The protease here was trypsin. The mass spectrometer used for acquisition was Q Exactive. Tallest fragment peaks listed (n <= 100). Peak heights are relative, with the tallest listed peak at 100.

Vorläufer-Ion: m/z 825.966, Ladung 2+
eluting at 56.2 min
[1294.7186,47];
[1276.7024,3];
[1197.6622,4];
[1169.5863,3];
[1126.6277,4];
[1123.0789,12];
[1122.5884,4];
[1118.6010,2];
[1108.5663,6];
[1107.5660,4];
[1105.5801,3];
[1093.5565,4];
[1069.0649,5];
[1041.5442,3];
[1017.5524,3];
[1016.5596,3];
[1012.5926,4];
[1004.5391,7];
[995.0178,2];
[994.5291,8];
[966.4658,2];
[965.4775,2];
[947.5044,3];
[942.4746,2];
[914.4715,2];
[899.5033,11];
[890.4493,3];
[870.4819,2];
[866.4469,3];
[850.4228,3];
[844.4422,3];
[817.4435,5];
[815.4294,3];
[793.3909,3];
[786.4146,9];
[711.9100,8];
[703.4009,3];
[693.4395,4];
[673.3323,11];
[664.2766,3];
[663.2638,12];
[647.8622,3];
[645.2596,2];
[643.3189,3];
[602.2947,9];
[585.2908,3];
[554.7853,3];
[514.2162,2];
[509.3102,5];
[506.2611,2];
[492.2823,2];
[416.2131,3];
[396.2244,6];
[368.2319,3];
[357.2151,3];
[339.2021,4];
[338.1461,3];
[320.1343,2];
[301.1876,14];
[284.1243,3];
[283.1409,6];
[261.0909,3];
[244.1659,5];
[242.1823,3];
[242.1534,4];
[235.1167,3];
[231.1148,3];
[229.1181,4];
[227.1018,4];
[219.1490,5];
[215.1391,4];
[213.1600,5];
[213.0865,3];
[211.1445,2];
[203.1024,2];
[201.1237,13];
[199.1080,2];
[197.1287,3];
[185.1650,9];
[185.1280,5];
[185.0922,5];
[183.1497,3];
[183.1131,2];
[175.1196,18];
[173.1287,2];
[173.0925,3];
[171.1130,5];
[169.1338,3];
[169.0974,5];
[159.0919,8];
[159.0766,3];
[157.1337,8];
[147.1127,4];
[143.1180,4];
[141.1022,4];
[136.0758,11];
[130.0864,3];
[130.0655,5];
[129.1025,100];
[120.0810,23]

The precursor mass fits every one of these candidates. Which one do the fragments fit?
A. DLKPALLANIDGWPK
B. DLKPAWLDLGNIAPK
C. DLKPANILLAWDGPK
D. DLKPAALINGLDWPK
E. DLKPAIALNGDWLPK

C: DLKPANILLAWDGPK.

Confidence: 0.99
Fragment ions:
147.1127,y(1)
244.1659,y(2)
301.1876,y(3)
416.2131,y(4)
602.2947,y(5)
673.3323,y(6)
786.4146,y(7)
899.5033,y(8)
1012.5926,y(9)
1126.6277,y(10)
1197.6622,y(11)
1294.7186,y(12)
647.8622,y(12)++
711.9100,y(13)++
229.1181,b(2)
357.2151,b(3)
129.1025,y(1)-H2O
130.0864,y(1)-NH3
1276.7024,y(12)-H2O
703.4009,y(13)-NH3++
339.2021,b(3)-H2O
201.1237,a(2)
283.1409,internal PAN
396.2244,internal PANI
509.3102,internal PANIL
159.0919,imm(W)